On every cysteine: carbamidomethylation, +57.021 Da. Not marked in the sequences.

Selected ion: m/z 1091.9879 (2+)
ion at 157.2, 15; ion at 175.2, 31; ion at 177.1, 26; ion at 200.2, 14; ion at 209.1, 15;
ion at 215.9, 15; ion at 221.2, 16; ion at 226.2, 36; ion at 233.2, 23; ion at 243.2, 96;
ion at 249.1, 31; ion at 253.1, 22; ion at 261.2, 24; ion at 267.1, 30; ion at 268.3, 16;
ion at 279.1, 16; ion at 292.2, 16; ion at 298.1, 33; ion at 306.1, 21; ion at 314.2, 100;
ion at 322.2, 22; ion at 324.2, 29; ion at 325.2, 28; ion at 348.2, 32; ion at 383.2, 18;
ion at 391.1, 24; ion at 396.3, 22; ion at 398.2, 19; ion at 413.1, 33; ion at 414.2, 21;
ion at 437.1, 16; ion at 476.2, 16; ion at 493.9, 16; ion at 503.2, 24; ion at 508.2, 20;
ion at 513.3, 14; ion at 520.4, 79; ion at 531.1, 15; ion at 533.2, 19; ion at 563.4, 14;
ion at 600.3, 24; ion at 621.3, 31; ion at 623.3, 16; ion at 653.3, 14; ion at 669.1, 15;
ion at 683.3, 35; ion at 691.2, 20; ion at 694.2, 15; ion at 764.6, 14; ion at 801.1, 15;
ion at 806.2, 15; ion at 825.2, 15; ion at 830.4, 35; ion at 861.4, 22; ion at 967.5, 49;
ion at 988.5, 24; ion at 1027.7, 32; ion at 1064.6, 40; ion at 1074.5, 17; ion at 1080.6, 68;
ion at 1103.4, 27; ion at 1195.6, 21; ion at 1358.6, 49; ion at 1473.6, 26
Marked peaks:
175.2 → y1 +R
322.2 → y2 +F
520.4 → y4 +PT
683.3 → y5 +Y
830.4 → y6 +F
967.5 → y7 +H
1080.6 → y8 +I
1195.6 → y9 +D
1358.6 → y10 +Y
1473.6 → y11 +D
243.2 → b2 +NQ
314.2 → b3 +A
413.1 → b4 +V
825.2 → b7 +CHD
988.5 → b8 +Y
1103.4 → b9 +D
226.2 → b2-NH3
396.3 → b4-NH3
Top candidate: NQAVCHDYDIHFYPTFR - near certain
Modified residues: only the fixed ones; Error: -3.6 ppm; Protein: Sulfhydryl oxidase 2 (QSOX2, Q6ZRP7); Residues: 127-143; Precursor neutral mass: 2181.961 Da; Residues the ladder does not order: N1-Q2, C5-H6, P14-T15

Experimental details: The sample derives from Homo sapiens. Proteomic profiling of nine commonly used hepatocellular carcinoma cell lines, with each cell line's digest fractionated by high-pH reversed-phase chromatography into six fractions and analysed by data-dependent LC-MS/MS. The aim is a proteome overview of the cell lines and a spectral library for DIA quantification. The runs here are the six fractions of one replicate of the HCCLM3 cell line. Conditions of this sample: run type: fraction series; strain: HCCLM3; material: cultured cells; health: hepatocellular carcinoma; medium: DMEM with 10% fetal bovine serum; extract: whole-cell lysate tryptic peptides, high-pH reversed-phase fractionated; fraction: 4. Proteins were proteolysed with trypsin. Instrument used: Q Exactive HF. Fragmentation used: HCD. Low-resolution MS/MS; allow 0.5 m/z on fragment masses.